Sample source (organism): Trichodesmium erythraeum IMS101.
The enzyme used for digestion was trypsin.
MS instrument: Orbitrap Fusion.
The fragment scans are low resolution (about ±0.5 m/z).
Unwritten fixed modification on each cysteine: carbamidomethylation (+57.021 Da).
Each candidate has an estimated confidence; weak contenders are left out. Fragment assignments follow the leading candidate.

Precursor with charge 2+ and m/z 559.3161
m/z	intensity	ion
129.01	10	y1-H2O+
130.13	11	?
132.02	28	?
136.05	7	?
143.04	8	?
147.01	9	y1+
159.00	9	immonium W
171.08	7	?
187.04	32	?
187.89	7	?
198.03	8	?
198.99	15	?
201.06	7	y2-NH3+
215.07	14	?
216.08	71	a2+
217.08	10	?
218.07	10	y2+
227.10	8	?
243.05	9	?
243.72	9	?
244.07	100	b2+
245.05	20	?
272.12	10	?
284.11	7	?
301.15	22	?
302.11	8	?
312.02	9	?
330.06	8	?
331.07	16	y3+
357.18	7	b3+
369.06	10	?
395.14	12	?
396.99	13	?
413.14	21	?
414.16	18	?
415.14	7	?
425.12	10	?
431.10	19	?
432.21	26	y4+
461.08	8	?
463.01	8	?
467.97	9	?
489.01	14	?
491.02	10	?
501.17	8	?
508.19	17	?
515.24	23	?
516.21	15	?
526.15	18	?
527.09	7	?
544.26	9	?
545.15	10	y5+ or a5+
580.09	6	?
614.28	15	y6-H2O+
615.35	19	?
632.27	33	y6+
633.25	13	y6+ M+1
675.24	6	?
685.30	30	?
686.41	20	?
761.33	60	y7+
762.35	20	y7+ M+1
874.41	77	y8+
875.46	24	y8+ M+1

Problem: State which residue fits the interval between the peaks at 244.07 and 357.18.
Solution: A difference of 113.11 is observed; it matches leucine or isoleucine (L/I), residue mass 113.08.

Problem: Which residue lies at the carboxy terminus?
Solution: K = lysine.

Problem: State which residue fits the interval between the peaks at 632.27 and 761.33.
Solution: They sit 129.06 apart, and that matches glutamate (E) (residue mass 129.04).

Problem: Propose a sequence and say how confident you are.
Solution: GWLESLTIAK
ID confidence: near certain, 99%
Alternative assignments: -